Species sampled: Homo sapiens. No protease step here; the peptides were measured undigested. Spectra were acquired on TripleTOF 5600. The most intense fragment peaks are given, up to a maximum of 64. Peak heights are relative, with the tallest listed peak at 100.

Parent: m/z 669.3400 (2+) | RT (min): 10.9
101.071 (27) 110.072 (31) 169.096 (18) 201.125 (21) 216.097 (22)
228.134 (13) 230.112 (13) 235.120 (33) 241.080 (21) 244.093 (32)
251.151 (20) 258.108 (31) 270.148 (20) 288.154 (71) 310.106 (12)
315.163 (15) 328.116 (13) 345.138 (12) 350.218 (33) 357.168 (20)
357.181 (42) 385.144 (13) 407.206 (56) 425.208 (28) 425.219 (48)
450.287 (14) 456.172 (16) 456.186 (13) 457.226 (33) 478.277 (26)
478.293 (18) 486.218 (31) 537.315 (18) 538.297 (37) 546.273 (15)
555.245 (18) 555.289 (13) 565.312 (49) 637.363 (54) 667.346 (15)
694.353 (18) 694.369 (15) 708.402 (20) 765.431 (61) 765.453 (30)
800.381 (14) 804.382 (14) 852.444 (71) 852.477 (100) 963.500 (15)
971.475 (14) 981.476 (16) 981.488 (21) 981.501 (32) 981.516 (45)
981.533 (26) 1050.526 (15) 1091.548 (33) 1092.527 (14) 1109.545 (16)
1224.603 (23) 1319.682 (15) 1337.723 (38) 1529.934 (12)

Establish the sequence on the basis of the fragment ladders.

The precursor sits at m/z 669.3400 with charge 2+, so the neutral mass is 1336.665 Da.

y ions read from the C-terminal end; the starting point is water plus a proton (19.018):
y? 288.154: +269.136 = a stretch that the mass alone does not identify
y? 425.219: +137.065 = H
y? 538.297: +113.078 = L/I
y? 637.363: +99.066 = V
y? 708.402: +71.039 = A
y? 765.431: +57.029 = G
y? 852.444: +87.013 = S
y? 981.501: +129.057 = E
y? 1109.545: +128.044 = Q
Interval from the last y ion to the full peptide (MH+): 228.13 = perhaps D + L/I, or E + V (order unknown)

The b ladder begins at 1.007 (a proton) and is read from the N-terminus:
b? 357.181: +356.174 = a stretch that the mass alone does not identify
b? 486.218: +129.037 = E
b? 800.381: +314.163 = perhaps K + W (order unknown)
b? 1050.526: +250.145 = perhaps H + L/I (order unknown)
Between the last b ion and the whole peptide (MH+ - H2O): 269.14 = a stretch that the mass alone does not identify

Together the steps give [228.13 Da]QESGAVLH[269.136 Da], with each open stretch written as its mass. L is written for L/I.

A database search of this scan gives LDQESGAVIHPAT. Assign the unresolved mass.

LD weighs 228.111, for the gap of 228.13.
PAT weighs 269.138, for the gap of 269.136.
Total: 1336.662 Da calculated, 1336.665 Da from the precursor.

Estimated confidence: 99%
Fragment matches:
ion	m/z
imm(Q)	101.071
imm(H)	110.072
internal PA	169.096
a2	201.125
internal SGA	216.097
internal GAV	228.134
internal QE-CO	230.112
internal HP	235.120
internal DQ	244.093
internal IH	251.151
internal QE	258.108
y3-H2O	270.148
y3	288.154
internal QES	345.138
internal VIH	350.218
b3	357.181
y4-H2O	407.206
y4	425.219
b4	486.218
y5	538.297
y11-H2O++	546.273
b5-H2O	555.245
y11++	555.289
y6	637.363
y7	708.402
y8	765.431
b8	800.381
y9	852.444
y10-H2O	963.500
y10	981.501
b10	1050.526
y11-H2O	1091.548
y11-NH3	1092.527
y11	1109.545
y12	1224.603